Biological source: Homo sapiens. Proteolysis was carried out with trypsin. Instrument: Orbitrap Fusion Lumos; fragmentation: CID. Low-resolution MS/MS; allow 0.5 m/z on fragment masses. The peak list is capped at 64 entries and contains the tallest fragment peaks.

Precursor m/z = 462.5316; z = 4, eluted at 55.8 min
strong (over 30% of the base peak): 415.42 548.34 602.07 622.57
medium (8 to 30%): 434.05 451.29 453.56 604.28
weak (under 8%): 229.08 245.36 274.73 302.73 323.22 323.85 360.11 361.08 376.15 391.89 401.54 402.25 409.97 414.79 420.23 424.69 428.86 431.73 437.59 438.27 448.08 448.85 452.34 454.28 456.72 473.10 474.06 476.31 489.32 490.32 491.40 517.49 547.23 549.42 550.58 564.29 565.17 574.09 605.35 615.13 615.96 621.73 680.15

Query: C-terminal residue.
That is lysine (K).

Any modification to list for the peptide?
Yes, modified as follows: a TMTpro tag on the N-terminus and a TMTpro tag on K12.

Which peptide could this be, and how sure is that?
1) [TMTpro]-ALDPLHPPGPPK[TMTpro], 99%

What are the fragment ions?
y1 +K[TMTpro] 451.29, y2 +P 548.34, y3(2+) +P 323.22, y9(2+) 622.57, y9(3+) 415.42, y10(3+) +D 453.56, b1 +[TMTpro]-A 376.15, b2 +L 489.32, b3 +D 604.28, b9(2+) 602.07, y1+i 452.34, b2+i 490.32, y2+i 549.42, b3+i 605.35

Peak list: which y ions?
y1, y2, y3, y9 and y10.

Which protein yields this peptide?
Titin (TTN, Q8WZ42), residues 18330 to 18341.